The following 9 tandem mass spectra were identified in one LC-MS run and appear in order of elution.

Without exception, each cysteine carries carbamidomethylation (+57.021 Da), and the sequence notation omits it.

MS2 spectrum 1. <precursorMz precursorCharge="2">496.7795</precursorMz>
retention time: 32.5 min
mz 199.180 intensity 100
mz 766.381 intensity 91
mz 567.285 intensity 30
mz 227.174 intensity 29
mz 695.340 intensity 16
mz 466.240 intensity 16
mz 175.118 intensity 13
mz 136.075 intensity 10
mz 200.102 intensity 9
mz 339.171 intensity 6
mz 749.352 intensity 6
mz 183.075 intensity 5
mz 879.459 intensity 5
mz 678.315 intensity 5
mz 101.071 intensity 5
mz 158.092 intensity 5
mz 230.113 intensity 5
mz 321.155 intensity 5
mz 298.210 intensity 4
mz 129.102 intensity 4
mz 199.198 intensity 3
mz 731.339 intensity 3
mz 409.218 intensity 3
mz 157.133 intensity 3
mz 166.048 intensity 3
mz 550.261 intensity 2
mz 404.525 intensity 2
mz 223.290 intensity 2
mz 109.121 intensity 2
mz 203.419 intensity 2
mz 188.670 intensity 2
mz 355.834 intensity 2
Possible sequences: {"LIAQTGAYR": "99%"}
Calculated mass: 991.5451 Da; Residues the ladder does not order: A7-Y8
Peaks accounted for: 101.071 Q immonium; 136.075 Y immonium; 158.092 y1-NH3; 175.118 y1; 199.180 a2; 200.102 int. AQ; 227.174 b2; 230.113 int. QT; 298.210 b3; 321.155 y2-NH3; 339.171 y6-H2O^2; 409.218 y3; 466.240 y4; 550.261 y5-NH3; 567.285 y5; 678.315 y6-NH3; 695.340 y6; 749.352 y7-NH3; 766.381 y7; 879.459 y8

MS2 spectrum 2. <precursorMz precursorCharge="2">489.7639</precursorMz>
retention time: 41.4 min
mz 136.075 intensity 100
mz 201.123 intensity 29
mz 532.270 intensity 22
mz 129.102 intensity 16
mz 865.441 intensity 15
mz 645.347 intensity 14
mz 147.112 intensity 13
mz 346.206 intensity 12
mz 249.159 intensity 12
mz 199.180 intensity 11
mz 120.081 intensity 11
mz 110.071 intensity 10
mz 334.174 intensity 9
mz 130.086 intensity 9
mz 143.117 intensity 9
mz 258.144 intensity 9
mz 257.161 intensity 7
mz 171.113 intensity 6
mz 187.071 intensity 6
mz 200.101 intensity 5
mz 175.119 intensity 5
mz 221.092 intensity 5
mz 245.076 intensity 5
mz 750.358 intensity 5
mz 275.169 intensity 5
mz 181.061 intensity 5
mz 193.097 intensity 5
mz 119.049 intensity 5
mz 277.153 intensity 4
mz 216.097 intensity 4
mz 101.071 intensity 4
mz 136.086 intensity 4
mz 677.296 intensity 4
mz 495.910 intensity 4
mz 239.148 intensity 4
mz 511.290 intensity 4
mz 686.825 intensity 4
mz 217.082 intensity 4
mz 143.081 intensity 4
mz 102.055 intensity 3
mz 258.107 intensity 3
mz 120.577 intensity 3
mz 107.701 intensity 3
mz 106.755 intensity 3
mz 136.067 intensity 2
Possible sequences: {"LGYLADAQK": "99%"}
Calculated mass: 977.5182 Da; Residues the ladder does not order: A5-D6
Peaks accounted for: 101.071 Q immonium; 129.102 y1-H2O; 130.086 y1-NH3; 136.075 Y immonium; 143.117 a2; 147.112 y1; 171.113 b2; 187.071 int. AD; 193.097 int. GY-CO; 200.101 int. AQ; 221.092 int. GY; 249.159 int. YL-CO; 257.161 y2-H2O; 258.107 int. ADA; 258.144 y2-NH3; 275.169 y2; 277.153 int. YL; 334.174 b3; 346.206 y3; 532.270 y5; 645.347 y6; 865.441 y8

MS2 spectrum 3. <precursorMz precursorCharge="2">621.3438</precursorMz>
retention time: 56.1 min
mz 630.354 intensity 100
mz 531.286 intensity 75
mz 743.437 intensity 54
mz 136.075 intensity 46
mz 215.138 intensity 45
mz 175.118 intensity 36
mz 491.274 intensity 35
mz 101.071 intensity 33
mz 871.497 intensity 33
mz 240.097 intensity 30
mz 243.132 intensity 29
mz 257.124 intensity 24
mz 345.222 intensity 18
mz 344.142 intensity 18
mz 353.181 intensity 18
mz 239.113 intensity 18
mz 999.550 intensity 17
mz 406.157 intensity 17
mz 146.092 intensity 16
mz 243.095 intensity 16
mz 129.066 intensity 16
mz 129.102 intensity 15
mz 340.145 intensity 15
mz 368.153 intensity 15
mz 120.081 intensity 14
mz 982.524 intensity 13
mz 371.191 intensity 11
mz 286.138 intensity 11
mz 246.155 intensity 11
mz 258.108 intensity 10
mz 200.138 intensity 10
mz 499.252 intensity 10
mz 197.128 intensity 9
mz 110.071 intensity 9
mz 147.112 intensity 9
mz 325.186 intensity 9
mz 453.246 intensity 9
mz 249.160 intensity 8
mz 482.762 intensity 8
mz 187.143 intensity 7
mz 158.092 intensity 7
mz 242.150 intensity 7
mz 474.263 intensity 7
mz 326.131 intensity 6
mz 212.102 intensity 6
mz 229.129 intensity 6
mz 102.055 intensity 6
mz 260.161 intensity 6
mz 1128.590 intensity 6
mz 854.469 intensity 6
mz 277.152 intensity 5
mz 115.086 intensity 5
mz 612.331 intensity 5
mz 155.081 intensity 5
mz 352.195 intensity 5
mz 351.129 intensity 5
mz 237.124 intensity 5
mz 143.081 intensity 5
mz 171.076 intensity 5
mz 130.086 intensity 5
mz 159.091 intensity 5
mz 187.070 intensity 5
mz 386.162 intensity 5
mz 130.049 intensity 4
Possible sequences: {"IEQQIVGEVAR": "99%"}
Calculated mass: 1240.6776 Da; Residues the ladder does not order: none
Peaks accounted for: 101.071 Q immonium; 102.055 E immonium; 158.092 y1-NH3; 175.118 y1; 187.070 int. GE; 215.138 a2; 229.129 y2-NH3; 240.097 int. EQ-H2O; 242.150 int. QI; 243.132 b2; 246.155 y2; 257.124 int. QQ; 258.108 int. EQ; 286.138 int. VGE; 345.222 y3; 353.181 b3-H2O; 368.153 int. EQQ-H2O; 371.191 b3; 386.162 int. EQQ; 474.263 y4; 491.274 y9-H2O^2; 499.252 b4; 531.286 y5; 612.331 b5; 630.354 y6; 743.437 y7; 854.469 y8-NH3; 871.497 y8; 982.524 y9-NH3; 999.550 y9; 1128.590 y10

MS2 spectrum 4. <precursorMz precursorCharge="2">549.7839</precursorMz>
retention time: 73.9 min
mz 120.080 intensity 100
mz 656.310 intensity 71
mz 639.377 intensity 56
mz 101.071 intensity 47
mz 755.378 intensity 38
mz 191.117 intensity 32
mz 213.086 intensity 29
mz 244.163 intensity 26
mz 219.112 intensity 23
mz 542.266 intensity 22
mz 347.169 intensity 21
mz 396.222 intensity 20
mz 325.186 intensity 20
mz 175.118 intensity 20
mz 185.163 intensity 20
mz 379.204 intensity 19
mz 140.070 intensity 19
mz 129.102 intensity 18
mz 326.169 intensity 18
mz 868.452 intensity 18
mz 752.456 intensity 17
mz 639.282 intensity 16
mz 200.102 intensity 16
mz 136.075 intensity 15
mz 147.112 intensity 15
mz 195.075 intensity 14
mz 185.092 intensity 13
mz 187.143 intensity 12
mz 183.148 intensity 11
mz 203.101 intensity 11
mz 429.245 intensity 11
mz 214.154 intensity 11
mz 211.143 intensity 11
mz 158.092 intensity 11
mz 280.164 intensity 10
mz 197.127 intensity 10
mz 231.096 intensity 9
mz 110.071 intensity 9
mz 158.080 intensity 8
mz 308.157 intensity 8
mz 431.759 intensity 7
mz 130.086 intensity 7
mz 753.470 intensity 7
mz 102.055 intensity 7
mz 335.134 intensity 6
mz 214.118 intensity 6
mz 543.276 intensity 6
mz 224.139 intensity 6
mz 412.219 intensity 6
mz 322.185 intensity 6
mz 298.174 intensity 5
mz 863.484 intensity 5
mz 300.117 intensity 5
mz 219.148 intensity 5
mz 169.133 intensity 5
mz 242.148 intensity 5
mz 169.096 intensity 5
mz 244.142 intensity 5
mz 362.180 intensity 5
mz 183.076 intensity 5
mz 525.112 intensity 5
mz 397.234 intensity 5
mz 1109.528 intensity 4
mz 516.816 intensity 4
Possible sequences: {"ETLVNYGFR": "99%"}
Calculated mass: 1097.5506 Da; Residues the ladder does not order: E1-T2
Peaks accounted for: 102.055 a1; 120.080 F immonium; 136.075 Y immonium; 158.092 y1-NH3; 175.118 y1; 203.101 a2; 213.086 b2-H2O; 214.118 int. VN; 231.096 b2; 322.185 y2; 326.169 b3-H2O; 335.134 int. NYG; 362.180 y3-NH3; 379.204 y3; 542.266 y4; 639.282 y5-NH3; 656.310 y5; 755.378 y6; 868.452 y7

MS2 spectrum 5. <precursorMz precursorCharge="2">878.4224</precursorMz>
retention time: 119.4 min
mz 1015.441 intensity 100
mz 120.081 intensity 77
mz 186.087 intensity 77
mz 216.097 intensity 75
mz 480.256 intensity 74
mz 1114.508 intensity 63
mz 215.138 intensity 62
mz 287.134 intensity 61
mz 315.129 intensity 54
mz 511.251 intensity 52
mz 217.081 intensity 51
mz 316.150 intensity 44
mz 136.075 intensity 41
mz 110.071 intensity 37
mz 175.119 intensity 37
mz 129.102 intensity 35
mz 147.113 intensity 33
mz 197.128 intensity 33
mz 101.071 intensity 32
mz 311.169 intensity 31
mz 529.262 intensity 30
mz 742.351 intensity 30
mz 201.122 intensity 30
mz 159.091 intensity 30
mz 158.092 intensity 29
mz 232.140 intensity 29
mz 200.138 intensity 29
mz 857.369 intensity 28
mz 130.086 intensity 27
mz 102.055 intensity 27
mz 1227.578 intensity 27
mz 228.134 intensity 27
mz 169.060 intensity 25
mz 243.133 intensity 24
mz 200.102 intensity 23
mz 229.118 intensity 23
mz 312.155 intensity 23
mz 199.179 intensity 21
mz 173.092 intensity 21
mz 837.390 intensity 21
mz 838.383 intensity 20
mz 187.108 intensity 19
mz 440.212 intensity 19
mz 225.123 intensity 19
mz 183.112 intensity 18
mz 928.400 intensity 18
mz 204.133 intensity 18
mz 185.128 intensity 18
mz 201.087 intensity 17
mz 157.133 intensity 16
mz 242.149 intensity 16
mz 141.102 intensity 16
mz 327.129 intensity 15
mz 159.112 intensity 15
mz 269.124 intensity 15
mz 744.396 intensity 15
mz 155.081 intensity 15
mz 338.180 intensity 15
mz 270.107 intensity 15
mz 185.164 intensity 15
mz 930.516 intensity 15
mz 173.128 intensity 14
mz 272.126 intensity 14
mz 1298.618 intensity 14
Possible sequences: {"EISQALVSADFDGFTR": "90%"}
Calculated mass: 1754.8475 Da; Residues the ladder does not order: E1-I2, S3-Q4, F11-D12, G13-T15
Peaks accounted for: 101.071 Q immonium; 102.055 a1; 120.081 F immonium; 158.092 y1-NH3; 175.119 y1; 215.138 a2; 225.123 b2-H2O; 243.133 b2; 269.124 int. SQA-H2O; 287.134 int. SQA; 312.155 b3-H2O; 440.212 b4-H2O; 480.256 y4; 511.251 b5-H2O; 529.262 b5; 742.351 y6; 857.369 y7; 928.400 y8; 1015.441 y9; 1114.508 y10; 1227.578 y11; 1298.618 y12

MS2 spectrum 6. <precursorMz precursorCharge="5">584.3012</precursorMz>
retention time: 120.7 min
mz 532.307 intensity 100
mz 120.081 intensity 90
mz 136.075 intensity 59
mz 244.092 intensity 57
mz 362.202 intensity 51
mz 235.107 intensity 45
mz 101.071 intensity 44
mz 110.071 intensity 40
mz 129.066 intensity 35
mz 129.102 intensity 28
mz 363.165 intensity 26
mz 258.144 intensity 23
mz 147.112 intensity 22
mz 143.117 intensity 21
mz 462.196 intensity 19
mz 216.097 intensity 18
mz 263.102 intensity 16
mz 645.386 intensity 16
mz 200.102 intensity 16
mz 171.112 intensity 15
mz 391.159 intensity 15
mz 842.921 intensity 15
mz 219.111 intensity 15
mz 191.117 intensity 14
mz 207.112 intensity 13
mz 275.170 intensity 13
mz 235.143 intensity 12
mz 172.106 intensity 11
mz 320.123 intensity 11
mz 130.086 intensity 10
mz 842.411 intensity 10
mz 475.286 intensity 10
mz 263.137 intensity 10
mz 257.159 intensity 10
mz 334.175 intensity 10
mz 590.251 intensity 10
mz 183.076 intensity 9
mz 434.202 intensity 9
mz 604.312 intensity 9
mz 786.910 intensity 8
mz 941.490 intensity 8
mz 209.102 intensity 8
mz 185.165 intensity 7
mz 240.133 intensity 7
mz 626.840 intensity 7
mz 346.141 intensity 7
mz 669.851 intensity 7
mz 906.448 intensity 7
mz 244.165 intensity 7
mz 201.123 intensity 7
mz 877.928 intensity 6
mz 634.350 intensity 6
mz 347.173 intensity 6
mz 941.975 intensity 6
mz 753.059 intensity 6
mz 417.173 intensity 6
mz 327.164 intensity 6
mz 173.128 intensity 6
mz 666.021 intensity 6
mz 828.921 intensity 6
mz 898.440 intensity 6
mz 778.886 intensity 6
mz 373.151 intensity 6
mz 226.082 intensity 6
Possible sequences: {"AGDFAQAYVIAHEVGHHVQNQLGISQK": "99%"}
Calculated mass: 2916.4631 Da; Residues the ladder does not order: A1-G2, Y8-I10, H12-Q21
Peaks accounted for: 101.071 a2; 110.071 H immonium; 120.081 F immonium; 129.066 b2; 129.102 y1-H2O; 130.086 y1-NH3; 136.075 Y immonium; 143.117 int. LG-CO; 147.112 y1; 171.112 int. LG; 172.106 int. AQ-CO; 173.128 int. IS-CO; 191.117 int. FA-CO; 200.102 int. AQ; 201.123 int. IS; 207.112 int. AY-CO; 209.102 int. AH; 216.097 a3; 219.111 int. FA; 226.082 b3-H2O; 235.107 int. AY; 235.143 int. YV-CO; 244.092 b3; 257.159 y2-H2O; 258.144 y2-NH3; 263.102 int. DF; 263.137 int. YV; 275.170 y2; 320.123 int. GDF; 334.175 int. AYV; 362.202 y3; 363.165 a4; 373.151 b4-H2O; 391.159 b4; 434.202 a5; 462.196 b5; 475.286 y4; 532.307 y5; 590.251 b6; 604.312 y16^3; 645.386 y6; 753.059 y20^3; 828.921 y15-NH3^2; 941.490 y17^2

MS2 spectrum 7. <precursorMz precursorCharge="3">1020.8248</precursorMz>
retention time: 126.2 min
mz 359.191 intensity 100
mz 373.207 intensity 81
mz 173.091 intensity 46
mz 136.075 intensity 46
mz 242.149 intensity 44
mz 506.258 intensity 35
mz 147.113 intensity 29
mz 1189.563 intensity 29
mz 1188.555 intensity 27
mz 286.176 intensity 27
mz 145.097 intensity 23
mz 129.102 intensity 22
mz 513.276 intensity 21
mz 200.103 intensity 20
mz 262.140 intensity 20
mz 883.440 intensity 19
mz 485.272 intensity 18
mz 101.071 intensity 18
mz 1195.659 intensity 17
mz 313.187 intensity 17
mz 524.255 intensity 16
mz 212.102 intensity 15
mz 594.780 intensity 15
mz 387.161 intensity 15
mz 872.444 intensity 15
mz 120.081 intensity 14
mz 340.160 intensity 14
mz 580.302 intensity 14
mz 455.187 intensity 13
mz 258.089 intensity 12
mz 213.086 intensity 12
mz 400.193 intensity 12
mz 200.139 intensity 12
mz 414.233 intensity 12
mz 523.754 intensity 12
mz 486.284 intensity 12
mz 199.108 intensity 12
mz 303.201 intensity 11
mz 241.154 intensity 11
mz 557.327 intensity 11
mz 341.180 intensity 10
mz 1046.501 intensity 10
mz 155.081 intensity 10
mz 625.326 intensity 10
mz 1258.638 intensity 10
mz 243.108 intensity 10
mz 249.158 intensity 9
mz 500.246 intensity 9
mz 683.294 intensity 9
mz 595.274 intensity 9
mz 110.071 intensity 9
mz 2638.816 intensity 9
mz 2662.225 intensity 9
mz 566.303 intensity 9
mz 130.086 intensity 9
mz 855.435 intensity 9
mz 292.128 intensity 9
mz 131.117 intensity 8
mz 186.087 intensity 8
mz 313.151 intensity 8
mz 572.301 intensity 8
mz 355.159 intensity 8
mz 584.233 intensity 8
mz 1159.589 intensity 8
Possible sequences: {"ENRLPCIYLVDSGGANLPNQDEVFPDK": "90%"}
Calculated mass: 3059.4658 Da; Residues the ladder does not order: E1-R3, P5-I7, D11-L17, P18-V23
Peaks accounted for: 101.071 Q immonium; 120.081 F immonium; 129.102 y1-H2O; 130.086 y1-NH3; 136.075 Y immonium; 147.113 y1; 186.087 int. GGA; 243.108 int. GAN; 262.140 y2; 340.160 int. PNQ; 341.180 y3-H2O; 359.191 y3; 400.193 b3; 455.187 int. PNQD; 506.258 y4; 513.276 b4; 523.754 b8^2; 580.302 b9^2; 584.233 int. PNQDE; 594.780 y10^2; 683.294 int. PNQDEV; 883.440 b7; 1046.501 b8; 1159.589 b9; 1188.555 y10; 1189.563 y10 M+1; 1258.638 b10

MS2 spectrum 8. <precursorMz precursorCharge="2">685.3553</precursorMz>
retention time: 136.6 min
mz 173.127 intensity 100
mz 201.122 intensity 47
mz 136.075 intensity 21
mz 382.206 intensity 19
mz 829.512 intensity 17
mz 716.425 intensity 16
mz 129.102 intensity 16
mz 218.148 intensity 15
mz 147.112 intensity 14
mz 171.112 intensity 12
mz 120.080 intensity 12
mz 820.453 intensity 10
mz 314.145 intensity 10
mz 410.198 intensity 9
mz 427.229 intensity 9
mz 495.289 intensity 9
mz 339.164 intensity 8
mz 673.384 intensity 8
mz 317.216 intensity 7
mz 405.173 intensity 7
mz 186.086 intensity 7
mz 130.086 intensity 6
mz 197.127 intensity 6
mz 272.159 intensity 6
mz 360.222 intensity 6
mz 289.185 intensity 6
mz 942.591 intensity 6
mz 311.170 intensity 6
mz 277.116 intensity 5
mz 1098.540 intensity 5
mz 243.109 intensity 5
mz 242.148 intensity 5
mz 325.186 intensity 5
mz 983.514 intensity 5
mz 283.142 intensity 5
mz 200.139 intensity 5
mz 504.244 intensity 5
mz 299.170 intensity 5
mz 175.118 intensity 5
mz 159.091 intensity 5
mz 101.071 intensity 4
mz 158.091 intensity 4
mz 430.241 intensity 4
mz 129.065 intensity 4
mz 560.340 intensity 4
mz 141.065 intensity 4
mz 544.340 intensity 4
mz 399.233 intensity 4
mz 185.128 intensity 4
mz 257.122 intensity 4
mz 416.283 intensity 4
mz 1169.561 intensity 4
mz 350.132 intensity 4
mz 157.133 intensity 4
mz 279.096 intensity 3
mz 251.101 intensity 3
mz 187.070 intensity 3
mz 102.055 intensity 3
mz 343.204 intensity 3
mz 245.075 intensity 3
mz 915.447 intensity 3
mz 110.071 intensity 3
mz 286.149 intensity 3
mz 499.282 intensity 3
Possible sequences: {"SLADYFEQVVAK": "99%"}
Calculated mass: 1368.6925 Da; Residues the ladder does not order: S1-L2
Peaks accounted for: 101.071 Q immonium; 102.055 E immonium; 120.080 F immonium; 129.102 y1-H2O; 130.086 y1-NH3; 136.075 Y immonium; 147.112 y1; 157.133 int. LA-CO; 173.127 a2; 185.128 int. LA; 187.070 int. AD; 200.139 y2-H2O; 201.122 b2; 218.148 y2; 251.101 int. DY-CO; 272.159 b3; 277.116 int. FE; 279.096 int. DY; 317.216 y3; 350.132 int. ADY; 405.173 int. FEQ; 416.283 y4; 504.244 int. FEQV; 544.340 y5; 673.384 y6; 820.453 y7; 983.514 y8; 1098.540 y9
Another precursor seems to contribute: LGANAILGVSLAAAK (2+, m/z 684.91): 171.112 b2; 242.148 b3; 289.185 y3; 360.222 y4; 427.229 b5; 560.340 y6; 716.425 y8; 829.512 y9; 942.591 y10

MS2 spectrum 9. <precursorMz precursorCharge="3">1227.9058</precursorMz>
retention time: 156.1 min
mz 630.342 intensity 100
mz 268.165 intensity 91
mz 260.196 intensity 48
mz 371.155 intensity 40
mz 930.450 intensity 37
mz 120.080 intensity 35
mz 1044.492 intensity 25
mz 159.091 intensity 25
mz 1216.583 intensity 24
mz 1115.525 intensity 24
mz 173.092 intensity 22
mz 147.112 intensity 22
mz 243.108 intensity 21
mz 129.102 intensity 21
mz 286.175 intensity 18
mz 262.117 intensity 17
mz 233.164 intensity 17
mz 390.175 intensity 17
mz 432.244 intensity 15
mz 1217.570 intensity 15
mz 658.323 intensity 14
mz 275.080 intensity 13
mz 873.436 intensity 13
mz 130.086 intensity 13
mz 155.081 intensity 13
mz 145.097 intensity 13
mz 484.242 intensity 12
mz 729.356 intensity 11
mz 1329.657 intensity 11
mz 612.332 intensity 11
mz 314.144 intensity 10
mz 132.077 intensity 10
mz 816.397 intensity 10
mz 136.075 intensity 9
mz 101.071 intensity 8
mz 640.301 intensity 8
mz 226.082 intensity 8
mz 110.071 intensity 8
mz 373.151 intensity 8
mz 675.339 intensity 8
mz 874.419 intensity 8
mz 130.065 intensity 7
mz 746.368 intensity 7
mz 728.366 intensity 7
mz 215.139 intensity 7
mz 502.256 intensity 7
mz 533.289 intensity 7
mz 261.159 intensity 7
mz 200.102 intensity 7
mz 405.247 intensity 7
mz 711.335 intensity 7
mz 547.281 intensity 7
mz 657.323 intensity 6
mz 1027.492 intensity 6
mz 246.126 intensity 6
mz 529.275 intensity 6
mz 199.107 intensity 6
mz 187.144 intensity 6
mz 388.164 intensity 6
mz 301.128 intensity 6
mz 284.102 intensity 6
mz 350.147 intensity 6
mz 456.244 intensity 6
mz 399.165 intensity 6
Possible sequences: {"ATIFNQAAQVWNHTFYWNCLTANGGGEPTGDLK": "99%"}
Calculated mass: 3680.7107 Da; Residues the ladder does not order: A1-T2, F4-N5, A7-C19, G26-E27, G30-D31
Peaks accounted for: 101.071 Q immonium; 110.071 H immonium; 120.080 F immonium; 129.102 y1-H2O; 130.086 y1-NH3; 136.075 Y immonium; 145.097 a2; 147.112 y1; 155.081 b2-H2O; 159.091 W immonium; 173.092 b2; 187.144 int. TI-CO; 199.107 int. PT; 200.102 int. QA; 215.139 int. TI; 233.164 int. IF-CO; 243.108 int. NQ; 260.196 y2; 261.159 int. IF; 262.117 int. FN; 268.165 b3-H2O; 275.080 int. NC; 286.175 b3; 301.128 int. WN; 314.144 int. NQA; 350.147 int. YW; 371.155 int. PTGD; 388.164 int. NCL; 390.175 int. FNQ; 432.244 y4; 529.275 b5-H2O; 533.289 y5; 547.281 b5; 612.332 y6-H2O; 630.342 y6; 658.323 b6-NH3; 675.339 b6; 728.366 b7-H2O; 729.356 b7-NH3; 816.397 y8; 873.436 y9; 930.450 y10; 1044.492 y11; 1115.525 y12; 1216.583 y13; 1329.657 y14

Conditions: Enzyme: trypsin. Instrument = Q Exactive; fragmentation = HCD.